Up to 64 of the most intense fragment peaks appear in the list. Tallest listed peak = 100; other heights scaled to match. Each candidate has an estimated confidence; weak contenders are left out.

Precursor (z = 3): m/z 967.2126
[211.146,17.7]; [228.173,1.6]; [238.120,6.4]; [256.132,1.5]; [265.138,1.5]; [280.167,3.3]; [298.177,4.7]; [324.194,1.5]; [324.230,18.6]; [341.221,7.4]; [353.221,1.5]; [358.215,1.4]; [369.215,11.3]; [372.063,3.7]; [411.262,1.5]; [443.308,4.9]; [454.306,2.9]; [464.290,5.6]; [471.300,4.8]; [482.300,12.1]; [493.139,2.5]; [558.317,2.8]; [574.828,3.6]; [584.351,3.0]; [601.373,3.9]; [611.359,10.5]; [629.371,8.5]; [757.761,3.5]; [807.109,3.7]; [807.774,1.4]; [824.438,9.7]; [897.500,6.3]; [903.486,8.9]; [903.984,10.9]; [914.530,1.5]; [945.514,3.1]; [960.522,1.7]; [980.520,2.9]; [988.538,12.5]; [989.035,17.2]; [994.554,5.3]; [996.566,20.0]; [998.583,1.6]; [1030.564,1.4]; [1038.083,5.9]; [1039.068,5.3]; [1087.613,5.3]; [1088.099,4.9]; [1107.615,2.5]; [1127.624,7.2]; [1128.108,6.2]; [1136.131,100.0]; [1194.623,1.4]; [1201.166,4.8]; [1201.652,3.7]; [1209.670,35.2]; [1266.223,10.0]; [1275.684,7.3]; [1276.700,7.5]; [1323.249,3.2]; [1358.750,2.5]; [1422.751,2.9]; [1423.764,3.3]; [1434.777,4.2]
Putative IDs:
1) ASPLLFPVVGIPFFRFDVPKNAPTNR: 90%
Modifications: none; Chemical formula: C139H211N35O33; Calculated monoisotopic mass: 2898.5909 Da; Precursor error: +8.7 ppm; Intensity explained: 76%; Backbone bonds with an ion: 11 of 25; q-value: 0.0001; Observed mass: 2898.616 Da; Order not shown by the fragments: A1-S2, G10-I11, P12-D17, P19-R26
Peak identities: 897.500 y8, 996.566 y9, 903.486 y15²⁺, 988.538 y17²⁺, 1038.083 y18²⁺, 1087.613 y19²⁺, 1136.131 y20²⁺, 1209.670 y21²⁺, 1266.223 y22²⁺, 914.530 y24³⁺, 256.132 b3, 369.215 b4, 482.300 b5, 629.371 b6, 1127.624 y20-NH3²⁺, 1201.166 y21-NH3²⁺, 238.120 b3-H2O, 464.290 b5-H2O, 611.359 b6-H2O, 341.221 a4, 454.306 a5, 601.373 a6, 211.146 int PL, 280.167 int SPL-H2O, 298.177 int SPL, 324.230 int PLL, 353.221 int PVVG, 358.215 int LFP, 411.262 int SPLL, 471.300 int PLLF, 903.984 y15²⁺+i, 989.035 y17²⁺+i

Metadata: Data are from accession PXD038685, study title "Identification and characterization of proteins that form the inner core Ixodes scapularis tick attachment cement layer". Organisms in this study: Ixodes scapularis and Oryctolagus cuniculus. Conditions of this sample: extract: urea protein extract, trypsin digest. The proteins were cleaved with trypsin. Recorded on Q Exactive HF.